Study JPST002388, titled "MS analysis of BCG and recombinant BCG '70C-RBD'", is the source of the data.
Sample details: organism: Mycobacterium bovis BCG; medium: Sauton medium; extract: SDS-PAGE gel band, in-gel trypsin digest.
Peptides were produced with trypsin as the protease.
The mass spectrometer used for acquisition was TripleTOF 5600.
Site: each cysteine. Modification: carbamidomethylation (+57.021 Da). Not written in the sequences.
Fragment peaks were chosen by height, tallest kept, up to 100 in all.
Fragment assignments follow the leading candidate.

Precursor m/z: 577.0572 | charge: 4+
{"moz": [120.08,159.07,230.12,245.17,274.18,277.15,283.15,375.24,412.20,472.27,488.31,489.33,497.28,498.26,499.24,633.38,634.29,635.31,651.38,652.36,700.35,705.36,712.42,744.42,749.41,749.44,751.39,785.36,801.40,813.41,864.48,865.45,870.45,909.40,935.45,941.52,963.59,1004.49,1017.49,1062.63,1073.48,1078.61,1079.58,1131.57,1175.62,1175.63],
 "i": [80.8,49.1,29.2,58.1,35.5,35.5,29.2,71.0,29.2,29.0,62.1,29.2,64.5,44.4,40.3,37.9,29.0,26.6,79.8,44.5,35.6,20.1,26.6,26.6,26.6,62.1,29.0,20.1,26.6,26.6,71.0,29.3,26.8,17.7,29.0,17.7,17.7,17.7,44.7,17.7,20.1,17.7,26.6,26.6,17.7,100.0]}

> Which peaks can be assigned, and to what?
375.24 y3 +LSR
488.31 y4 +L
651.38 y5 +Y
864.48 y8 +GGV
963.59 y9 +V
1078.61 y10 +D
1175.63 y11 +P
700.35 b7
813.41 b8 +I
870.45 b9 +G
1017.49 b10 +F
633.38 y5-H2O
749.41 b8-CH4SO
120.08 imm. F

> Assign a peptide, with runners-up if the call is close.
VAM(ox)PEVGIGFIPDVGGVYLLSR
How sure: 90%

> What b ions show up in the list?
b7, b8, b9 and b10.

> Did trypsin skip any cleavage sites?
None present.

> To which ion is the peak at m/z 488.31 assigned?
m/z: 488.31 | Ion: y4 | Description: the last 4 residues (LLSR), charge 1+